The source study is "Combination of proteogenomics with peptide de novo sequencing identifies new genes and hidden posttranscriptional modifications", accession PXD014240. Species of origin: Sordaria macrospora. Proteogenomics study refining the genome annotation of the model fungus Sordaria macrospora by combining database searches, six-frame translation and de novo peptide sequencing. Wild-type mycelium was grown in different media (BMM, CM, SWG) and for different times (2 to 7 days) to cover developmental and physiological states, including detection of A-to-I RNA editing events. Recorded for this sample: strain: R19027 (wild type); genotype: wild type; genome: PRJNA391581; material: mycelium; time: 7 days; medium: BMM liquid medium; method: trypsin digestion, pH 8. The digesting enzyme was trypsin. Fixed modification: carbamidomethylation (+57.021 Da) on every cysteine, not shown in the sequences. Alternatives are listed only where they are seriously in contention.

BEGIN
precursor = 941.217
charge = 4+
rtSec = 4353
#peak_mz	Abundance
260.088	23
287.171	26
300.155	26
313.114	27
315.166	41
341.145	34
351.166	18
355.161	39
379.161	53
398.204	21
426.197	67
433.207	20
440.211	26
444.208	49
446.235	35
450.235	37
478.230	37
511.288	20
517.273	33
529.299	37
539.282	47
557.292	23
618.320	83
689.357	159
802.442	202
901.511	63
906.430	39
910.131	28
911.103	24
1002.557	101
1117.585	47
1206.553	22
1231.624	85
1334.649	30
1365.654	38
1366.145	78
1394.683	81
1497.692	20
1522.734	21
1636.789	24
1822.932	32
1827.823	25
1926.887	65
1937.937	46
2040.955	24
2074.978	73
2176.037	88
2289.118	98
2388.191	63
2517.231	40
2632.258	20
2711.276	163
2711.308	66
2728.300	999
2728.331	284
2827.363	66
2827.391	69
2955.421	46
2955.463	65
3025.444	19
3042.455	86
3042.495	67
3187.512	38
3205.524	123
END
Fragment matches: 446.235 = y4, 517.273 = y5, 618.320 = y6, 689.357 = y7, 802.442 = y8, 901.511 = y9, 1002.557 = y10, 1117.585 = y11, 1231.624 = y12, 1394.683 = y13, 1937.937 = y17, 2074.978 = y18, 2176.037 = y19, 2289.118 = y20, 2388.191 = y21, 2517.231 = y22, 2728.331 = y24, 2827.391 = y25, 2955.463 = y27, 3042.495 = y28, 300.155 = b3, 444.208 = b5, 557.292 = b6, 2711.308 = y24-NH3, 3025.444 = y28-NH3, 426.197 = b5-H2O, 539.282 = b6-H2O, 529.299 = a6, 260.088 = internal DGS, 315.166 = internal SGAV, 341.145 = internal PNE, 379.161 = internal YSGA, 440.211 = internal VPNE
Best candidate: LADGSIYSGAVPNEVLTHDWNKYNDTVIATAGVDR
Confidence: 99%
Other candidates: n/a
Mods: none
Calculated mass: 3760.8333 Da
Bonds covered: 23 of 34
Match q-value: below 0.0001
Protein: Peroxin-7 (SMACR_00888, A0A8S8ZPW1)
Organism: Sordaria macrospora
Measured neutral mass: 3760.839 Da